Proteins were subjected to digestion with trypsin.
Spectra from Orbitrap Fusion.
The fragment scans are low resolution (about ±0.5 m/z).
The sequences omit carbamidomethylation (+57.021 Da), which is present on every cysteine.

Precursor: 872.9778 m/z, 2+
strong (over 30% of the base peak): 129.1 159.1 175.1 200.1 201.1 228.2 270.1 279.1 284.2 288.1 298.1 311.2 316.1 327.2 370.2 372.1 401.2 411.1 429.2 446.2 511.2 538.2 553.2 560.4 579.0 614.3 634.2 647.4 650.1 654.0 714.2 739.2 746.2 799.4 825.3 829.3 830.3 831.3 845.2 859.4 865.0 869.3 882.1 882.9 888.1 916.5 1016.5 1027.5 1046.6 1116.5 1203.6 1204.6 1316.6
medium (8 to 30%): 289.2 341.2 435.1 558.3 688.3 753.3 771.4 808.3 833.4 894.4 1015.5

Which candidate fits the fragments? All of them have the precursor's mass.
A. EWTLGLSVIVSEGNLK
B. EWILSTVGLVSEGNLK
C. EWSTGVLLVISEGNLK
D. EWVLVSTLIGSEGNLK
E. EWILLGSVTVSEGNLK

(B)
Matches among the b and y ions: 6 for A, 13 for B, 5 for C, 5 for D and 9 for E.

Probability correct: 99%
Ion assignments:
y1-H2O: 129.1
immonium W: 159.1
a2: 288.1
b2-H2O: 298.1
b2: 316.1
a3: 401.2
b3-H2O: 411.1
b3: 429.2
y5: 560.4
y6: 647.4
y7: 746.2
y15++: 808.3
b7: 829.3
y8: 859.4
y9: 916.5
y10: 1015.5
y11: 1116.5
y12: 1203.6
y12 isotope: 1204.6
y13: 1316.6